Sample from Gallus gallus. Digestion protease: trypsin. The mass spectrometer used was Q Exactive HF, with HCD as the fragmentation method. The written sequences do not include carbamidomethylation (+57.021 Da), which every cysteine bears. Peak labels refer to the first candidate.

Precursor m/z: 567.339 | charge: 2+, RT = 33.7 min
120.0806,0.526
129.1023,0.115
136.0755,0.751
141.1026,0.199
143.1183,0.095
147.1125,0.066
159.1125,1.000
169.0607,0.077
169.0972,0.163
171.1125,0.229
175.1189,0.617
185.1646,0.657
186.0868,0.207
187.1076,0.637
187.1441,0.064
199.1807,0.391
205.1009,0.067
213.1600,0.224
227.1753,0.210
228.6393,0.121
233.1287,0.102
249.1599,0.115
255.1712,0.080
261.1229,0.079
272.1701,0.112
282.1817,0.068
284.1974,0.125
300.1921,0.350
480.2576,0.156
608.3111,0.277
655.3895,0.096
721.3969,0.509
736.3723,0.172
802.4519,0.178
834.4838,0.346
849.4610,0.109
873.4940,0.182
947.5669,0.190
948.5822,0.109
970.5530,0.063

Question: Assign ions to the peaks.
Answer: imm Y 136.0755, a2 159.1125, b2-H2O 169.0972, y1 175.1189, int. VL-CO 185.1646, b2 187.1076, int. LL-CO 199.1807, int. VL 213.1600, int. LL 227.1753, b3-H2O 282.1817, b3 300.1921, y4 480.2576, y5 608.3111, y6 721.3969, y7 834.4838, y8 947.5669

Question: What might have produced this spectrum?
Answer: SVLLLQAYAR (secure)